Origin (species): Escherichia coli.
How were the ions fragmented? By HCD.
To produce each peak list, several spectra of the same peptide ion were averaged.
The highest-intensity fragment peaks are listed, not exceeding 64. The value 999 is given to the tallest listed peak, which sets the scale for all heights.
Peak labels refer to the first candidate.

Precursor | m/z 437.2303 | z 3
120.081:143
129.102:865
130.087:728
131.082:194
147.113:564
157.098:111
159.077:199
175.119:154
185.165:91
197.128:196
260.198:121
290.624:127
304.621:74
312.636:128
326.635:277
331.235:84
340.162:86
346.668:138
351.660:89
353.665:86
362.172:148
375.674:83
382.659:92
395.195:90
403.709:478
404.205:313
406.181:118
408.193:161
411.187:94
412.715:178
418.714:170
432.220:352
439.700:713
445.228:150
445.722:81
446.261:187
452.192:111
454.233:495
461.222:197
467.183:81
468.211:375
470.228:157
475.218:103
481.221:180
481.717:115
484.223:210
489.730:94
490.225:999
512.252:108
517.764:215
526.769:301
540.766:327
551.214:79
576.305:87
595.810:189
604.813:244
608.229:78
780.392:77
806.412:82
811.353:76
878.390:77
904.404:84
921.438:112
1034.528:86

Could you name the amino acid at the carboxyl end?
It is lysine (K).

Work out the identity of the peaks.
147.113 → y(1) +K
260.198 → y(2) +L
331.235 → y(3) +A
446.261 → y(4) +D
470.228 → y(8)^2+
526.769 → y(9)^2+ +L
576.305 → y(10)^2+ +V
604.813 → y(11)^2+ +G
159.077 → b(2) +TG
129.102 → y(1)-H2O
130.087 → y(1)-NH3
921.438 → y(8)-H2O
461.222 → y(8)-H2O^2+
1034.528 → y(9)-H2O
517.764 → y(9)-H2O^2+
595.810 → y(11)-H2O^2+
131.082 → a(2)

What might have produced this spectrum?
TGVLDQVLDALK and a potassium ion in place of a proton (+37.956 Da), position not fixed by the fragments 99%

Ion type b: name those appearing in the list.
b2.

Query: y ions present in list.
y1, y2, y3, y4, y8, y9, y10 and y11.

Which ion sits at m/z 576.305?
It is y(10)^2+ at m/z 576.305: the last 10 residues (VLDQVLDALK), charge 2+.

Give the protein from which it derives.
NADPH-dependent aldehyde reductase YqhD (yqhD, Q46856), residues 44 to 55.